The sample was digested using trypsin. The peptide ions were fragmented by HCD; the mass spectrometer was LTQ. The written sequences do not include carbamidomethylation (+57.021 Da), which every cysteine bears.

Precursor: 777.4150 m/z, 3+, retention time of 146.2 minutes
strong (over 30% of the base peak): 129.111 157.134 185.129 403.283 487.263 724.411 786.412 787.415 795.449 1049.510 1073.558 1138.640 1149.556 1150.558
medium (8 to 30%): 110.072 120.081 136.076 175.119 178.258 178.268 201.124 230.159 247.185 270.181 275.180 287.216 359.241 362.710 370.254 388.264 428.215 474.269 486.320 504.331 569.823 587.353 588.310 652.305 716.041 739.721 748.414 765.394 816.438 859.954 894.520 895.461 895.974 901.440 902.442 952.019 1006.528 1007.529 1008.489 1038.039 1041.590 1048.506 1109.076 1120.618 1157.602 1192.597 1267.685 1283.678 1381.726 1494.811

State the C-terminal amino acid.
R, arginine.

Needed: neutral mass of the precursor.
Computed: 2329.223 Da. Method: (m/z − 1.00728) × 3.

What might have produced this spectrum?
LAAGDLASHINEPFVAHLDALR
ID confidence: 99%
Next best: none in contention

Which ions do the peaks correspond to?
110.072 [imm(H)]; 120.081 [imm(F)]; 157.134 [a(2)]; 175.119 [y(1)]; 185.129 [b(2)]; 359.241 [y(3)]; 362.710 [y(6)^2+]; 428.215 [b(5)]; 474.269 [y(4)]; 569.823 [y(10)^2+]; 587.353 [y(5)]; 716.041 [y(20)^3+]; 724.411 [y(6)]; 739.721 [y(21)^3+]; 795.449 [y(7)]; 816.438 [y(14)^2+]; 859.954 [y(15)^2+]; 894.520 [y(8)]; 952.019 [y(17)^2+]; 1038.039 [y(19)^2+]; 1041.590 [y(9)]; 1073.558 [y(20)^2+]; 1109.076 [y(21)^2+]; 1138.640 [y(10)]; 1192.597 [b(12)]; 1267.685 [y(11)]; 1381.726 [y(12)]; 1494.811 [y(13)]